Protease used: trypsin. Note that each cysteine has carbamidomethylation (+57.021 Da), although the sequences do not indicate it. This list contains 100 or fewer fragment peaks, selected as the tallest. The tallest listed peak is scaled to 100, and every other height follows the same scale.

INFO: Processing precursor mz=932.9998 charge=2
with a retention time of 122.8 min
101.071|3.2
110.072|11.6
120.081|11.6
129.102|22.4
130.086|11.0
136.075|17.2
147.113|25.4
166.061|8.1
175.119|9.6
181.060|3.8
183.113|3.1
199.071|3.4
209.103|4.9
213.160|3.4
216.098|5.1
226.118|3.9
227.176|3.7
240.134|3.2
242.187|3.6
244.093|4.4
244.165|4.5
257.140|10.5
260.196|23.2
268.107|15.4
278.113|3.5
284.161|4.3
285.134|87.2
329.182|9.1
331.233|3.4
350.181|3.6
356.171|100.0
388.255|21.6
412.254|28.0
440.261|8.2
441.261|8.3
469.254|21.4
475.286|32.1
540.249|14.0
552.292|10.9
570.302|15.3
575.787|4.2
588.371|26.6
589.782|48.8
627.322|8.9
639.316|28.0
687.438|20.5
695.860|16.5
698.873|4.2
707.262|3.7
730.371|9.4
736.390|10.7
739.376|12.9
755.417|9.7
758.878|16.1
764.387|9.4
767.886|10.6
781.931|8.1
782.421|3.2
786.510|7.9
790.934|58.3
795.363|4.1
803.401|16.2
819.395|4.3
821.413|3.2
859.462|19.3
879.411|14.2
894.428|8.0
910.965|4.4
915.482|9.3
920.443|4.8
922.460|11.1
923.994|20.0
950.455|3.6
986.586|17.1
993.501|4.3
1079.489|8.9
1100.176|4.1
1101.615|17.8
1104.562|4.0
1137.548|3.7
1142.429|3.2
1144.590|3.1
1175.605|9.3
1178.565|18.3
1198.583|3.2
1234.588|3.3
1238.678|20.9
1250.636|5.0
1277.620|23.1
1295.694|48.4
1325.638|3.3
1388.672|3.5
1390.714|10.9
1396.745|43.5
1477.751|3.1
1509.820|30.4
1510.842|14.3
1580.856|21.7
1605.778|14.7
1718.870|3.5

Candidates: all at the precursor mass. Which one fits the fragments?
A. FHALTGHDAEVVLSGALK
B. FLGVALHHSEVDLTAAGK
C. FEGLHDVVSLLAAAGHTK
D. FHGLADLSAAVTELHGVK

(A)
Matching b and y ions: 40 for A, 3 for B, 4 for C and 7 for D.

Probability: 99%
Fragment annotation: immonium H at 110.072 | immonium F at 120.081 | y1-H2O+ at 129.102 | y1-NH3+ at 130.086 | y1+ at 147.113 | int HA at 209.103 | int VL at 213.160 | int SGA at 216.098 | y2-H2O+ at 242.187 | a2+ at 257.140 | y2+ at 260.196 | b2+ at 285.134 | int LSGA at 329.182 | y3+ at 331.233 | b3+ at 356.171 | y4+ at 388.255 | a4+ at 441.261 | b4+ at 469.254 | y5+ at 475.286 | b10++ at 540.249 | b5-H2O+ at 552.292 | b5+ at 570.302 | y6+ at 588.371 | b11++ at 589.782 | b6+ at 627.322 | b12++ at 639.316 | y7+ at 687.438 | b13++ at 695.860 | y14++ at 698.873 | b14-H2O++ at 730.371 | a7+ at 736.390 | b14++ at 739.376 | y15++ at 755.417 | b15-H2O++ at 758.878 | b7+ at 764.387 | b15++ at 767.886 | y16-H2O++ at 781.931 | y16-NH3++ at 782.421 | y8+ at 786.510 | y16++ at 790.934 | b16++ at 803.401 | y17++ at 859.462 | b8+ at 879.411 | precursor-H2O++ at 923.994 | b9+ at 950.455 | y10+ at 986.586 | b10+ at 1079.489 | y11+ at 1101.615 | b11+ at 1178.565 | y12+ at 1238.678 | b12+ at 1277.620 | y13+ at 1295.694 | b13+ at 1390.714 | y14+ at 1396.745 | b14+ at 1477.751 | y15+ at 1509.820 | y16+ at 1580.856 | b17+ at 1718.870